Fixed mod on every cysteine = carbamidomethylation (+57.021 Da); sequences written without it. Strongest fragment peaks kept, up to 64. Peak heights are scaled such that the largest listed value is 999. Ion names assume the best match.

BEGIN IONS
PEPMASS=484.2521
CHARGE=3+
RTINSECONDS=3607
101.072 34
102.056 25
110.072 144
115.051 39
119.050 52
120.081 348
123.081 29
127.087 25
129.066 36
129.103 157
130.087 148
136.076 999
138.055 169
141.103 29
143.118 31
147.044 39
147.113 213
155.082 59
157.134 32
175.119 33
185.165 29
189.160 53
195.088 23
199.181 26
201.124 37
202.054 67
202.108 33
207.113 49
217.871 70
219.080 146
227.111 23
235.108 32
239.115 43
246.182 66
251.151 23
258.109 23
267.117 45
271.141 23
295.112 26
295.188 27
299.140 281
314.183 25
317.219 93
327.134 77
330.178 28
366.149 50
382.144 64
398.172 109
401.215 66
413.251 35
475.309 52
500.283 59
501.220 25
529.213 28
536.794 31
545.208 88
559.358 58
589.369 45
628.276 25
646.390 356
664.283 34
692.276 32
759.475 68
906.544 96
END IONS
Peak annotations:
120.081 immonium F
129.103 y1-H2O
130.087 y1-NH3
136.076 immonium Y
147.113 y1
201.124 int LS
207.113 int YA-CO
219.080 int AM(+15.99)
235.108 int YA
246.182 y2
267.117 int M(+15.99)F-CO
295.112 int M(+15.99)F
299.140 a2
314.183 int K(+114.04)A
317.219 y3
327.134 b2
330.178 int SK(+114.04)
366.149 int AM(+15.99)F
382.144 int YAM(+15.99)
398.172 b3
401.215 int SK(+114.04)A
413.251 int K(+114.04)AV
500.283 int SK(+114.04)AV
529.213 int YAM(+15.99)F
545.208 b4
559.358 y4
628.276 b5-CH4SO
646.390 y5
664.283 a5
692.276 b5
759.475 y6
906.544 y7
Rank 1: YYAM(+15.99)FLSK(+114.04)AVK
Confidence: near certain, 99%
Mods: oxidation on M4 and a diglycine remnant of ubiquitin on K8; Formula: C68H103N15O18S; Calculated monoisotopic mass: 1449.7326 Da; Error: +1.3 ppm; Explained intensity: 74%; Protein: E3 ubiquitin-protein ligase UBR3 (UBR3, Q6ZT12); Taxon: Homo sapiens

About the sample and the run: Taxonomy: Homo sapiens. Lysis in SDC buffer, reduction/alkylation, trypsin/LysC digestion; basic reversed-phase fractionation into 96 fractions concatenated into pools; K-ε-GG antibody diGly enrichment; nanoLC (50 cm C18) on Q Exactive HF-X, DDA Top12 HCD for library. The sample was digested using trypsin. The experiment used HCD for fragmentation.